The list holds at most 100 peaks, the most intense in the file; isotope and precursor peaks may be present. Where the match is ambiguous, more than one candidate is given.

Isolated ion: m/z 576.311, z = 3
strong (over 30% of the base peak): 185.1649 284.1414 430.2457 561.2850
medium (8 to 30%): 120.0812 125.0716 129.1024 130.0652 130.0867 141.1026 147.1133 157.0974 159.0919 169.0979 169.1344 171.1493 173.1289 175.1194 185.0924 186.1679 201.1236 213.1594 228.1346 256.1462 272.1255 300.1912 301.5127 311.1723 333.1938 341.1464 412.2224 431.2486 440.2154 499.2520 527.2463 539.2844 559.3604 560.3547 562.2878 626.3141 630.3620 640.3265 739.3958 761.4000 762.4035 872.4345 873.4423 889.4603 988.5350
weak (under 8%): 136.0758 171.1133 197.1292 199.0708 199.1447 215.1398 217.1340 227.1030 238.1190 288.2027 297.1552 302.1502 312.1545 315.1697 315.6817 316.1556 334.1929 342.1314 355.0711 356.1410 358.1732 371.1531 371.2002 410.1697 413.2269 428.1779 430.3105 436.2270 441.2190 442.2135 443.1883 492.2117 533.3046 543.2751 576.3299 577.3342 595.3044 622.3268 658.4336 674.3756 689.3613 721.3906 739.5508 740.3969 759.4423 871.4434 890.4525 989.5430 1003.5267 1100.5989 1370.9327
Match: VISPADGVVQSIMPWK - high
Theoretical neutral mass: 1725.9124 Da
Share of listed intensity explained: 51%
Bonds covered: 11 of 15
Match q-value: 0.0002
Source protein: Phosphatidylserine decarboxylase proenzyme (psd, A0ABY6II08)
Position in protein: 76-91
Protein's organism: Streptomyces peucetius
Residues whose order the peaks leave open: V1-I2, P4-G7
Assignments:
- 129.10: y1-H2O
- 130.09: y1-NH3
- 147.11: y1
- 159.09: imm. W
- 185.16: a2
- 186.17: a2 M+1
- 213.16: b2
- 272.13: int DGV
- 300.19: b3
- 333.19: y2
- 341.15: int PADG
- 371.15: int SPAD
- 430.25: y3
- 431.25: y3 M+1
- 436.23: y7-H2O++
- 440.22: int PADGV
- 441.22: int PADGV M+1
- 539.28: int PADGVV
- 543.28: y4-H2O
- 561.29: y4
- 562.29: y4 M+1
- 622.33: b7-H2O
- 640.33: b7
- 674.38: y5
- 721.39: b8-H2O
- 739.40: b8
- 740.40: b8 M+1
- 761.40: y6
- 762.40: y6 M+1
- 871.44: y7-H2O
- 872.43: y7-NH3
- 873.44: y7-NH3 M+1
- 889.46: y7
- 988.54: y8
- 989.54: y8 M+1

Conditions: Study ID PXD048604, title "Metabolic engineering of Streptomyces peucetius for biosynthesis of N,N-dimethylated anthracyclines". This one is from Streptomyces peucetius subsp. caesius. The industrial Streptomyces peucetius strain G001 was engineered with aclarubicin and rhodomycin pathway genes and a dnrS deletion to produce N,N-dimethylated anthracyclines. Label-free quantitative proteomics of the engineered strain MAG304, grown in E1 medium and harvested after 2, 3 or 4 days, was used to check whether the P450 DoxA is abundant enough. Digestion of the proteins employed trypsin. The mass spectrometer used was Q Exactive HF, with HCD as the fragmentation method.